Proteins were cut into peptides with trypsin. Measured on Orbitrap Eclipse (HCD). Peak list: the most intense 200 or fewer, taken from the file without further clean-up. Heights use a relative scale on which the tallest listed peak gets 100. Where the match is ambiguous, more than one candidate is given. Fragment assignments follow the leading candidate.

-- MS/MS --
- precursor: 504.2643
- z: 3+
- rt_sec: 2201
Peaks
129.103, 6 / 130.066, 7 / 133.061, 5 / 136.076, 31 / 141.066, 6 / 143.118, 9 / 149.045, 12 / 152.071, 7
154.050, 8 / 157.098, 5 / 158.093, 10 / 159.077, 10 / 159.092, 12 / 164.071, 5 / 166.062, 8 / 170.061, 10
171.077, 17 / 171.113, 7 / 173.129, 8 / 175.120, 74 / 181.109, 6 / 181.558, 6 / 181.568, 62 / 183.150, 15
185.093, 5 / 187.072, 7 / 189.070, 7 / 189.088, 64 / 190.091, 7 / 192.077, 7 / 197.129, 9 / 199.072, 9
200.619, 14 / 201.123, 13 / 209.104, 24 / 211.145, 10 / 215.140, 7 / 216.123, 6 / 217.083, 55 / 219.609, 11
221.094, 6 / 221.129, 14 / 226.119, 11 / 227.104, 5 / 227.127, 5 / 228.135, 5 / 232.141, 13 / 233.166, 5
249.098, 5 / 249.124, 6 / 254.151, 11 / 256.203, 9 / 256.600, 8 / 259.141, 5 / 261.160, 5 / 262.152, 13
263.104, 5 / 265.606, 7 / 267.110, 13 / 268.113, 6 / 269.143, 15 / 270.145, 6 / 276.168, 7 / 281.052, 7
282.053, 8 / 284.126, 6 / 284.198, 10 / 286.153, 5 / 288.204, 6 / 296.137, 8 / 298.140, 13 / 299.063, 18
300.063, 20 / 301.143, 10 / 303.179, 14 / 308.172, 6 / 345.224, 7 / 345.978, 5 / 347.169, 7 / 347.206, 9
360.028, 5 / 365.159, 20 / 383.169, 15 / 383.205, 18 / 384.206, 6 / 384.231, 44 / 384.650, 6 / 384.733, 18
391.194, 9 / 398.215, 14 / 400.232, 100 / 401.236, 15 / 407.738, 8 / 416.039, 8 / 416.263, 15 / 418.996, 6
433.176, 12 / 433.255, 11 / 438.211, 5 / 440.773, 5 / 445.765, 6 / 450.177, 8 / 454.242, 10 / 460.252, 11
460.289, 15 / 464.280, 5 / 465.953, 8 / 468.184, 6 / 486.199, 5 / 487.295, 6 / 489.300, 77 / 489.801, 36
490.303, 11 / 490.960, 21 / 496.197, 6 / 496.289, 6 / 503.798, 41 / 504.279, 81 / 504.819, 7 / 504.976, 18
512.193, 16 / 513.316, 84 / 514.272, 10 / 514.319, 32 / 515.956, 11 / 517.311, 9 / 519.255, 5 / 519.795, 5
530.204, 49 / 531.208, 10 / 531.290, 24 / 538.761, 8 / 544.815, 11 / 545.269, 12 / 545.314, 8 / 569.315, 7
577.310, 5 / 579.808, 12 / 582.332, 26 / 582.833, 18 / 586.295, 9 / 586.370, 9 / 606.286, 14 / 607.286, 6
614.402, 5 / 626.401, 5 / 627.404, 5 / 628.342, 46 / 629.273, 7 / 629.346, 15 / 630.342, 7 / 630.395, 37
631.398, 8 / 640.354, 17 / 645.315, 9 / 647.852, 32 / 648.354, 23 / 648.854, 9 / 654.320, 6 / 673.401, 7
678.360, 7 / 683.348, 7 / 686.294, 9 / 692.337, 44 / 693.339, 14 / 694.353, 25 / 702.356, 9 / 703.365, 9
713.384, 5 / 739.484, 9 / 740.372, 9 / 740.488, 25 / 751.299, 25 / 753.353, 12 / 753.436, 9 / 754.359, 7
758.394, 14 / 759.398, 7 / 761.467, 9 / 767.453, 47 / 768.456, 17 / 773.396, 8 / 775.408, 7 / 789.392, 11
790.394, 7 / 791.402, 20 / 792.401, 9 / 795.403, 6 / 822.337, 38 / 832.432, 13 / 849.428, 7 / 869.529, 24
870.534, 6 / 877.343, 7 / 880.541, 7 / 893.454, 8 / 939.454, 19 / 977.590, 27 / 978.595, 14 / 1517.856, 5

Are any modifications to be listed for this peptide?
Reportable modification: yes; acetylation on K9.

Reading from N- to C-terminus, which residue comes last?
Arginine, written R.

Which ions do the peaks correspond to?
{"175.120": "y1 +R", "276.168": "y2 +T", "347.206": "y3 +A", "460.289": "y4 +I", "630.395": "y5 +K[Acetyl]", "767.453": "y6 +H", "384.231": "y6^2", "880.541": "y7 +I", "440.773": "y7^2", "977.590": "y8 +P", "489.300": "y8^2", "582.332": "y10^2 +GE", "647.852": "y11^2 +M", "217.083": "b2 +SE", "158.093": "y1-17", "259.141": "y2-17", "544.815": "y9-18^2", "199.072": "b2-18", "189.088": "a2", "284.126": "int. GEP", "631.398": "int. PIHK[Acetyl]I", "143.118": "immonium K(ac)", "190.091": "a2 iso1", "384.733": "y6^2 iso1", "489.801": "y8^2 iso1", "490.303": "y8^2 iso2", "545.314": "y9-18^2 iso1", "582.833": "y10^2 iso1", "648.354": "y11^2 iso1", "648.854": "y11^2 iso2", "768.456": "y6 iso1", "978.595": "y8 iso1"}

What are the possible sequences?
1. SEMGEPIHK[Acetyl]IATR, probability 99%

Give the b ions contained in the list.
b2.

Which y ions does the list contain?
y1, y2, y3, y4, y5, y6, y7, y8, y10 and y11.

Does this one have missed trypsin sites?
Missed cleavages: none.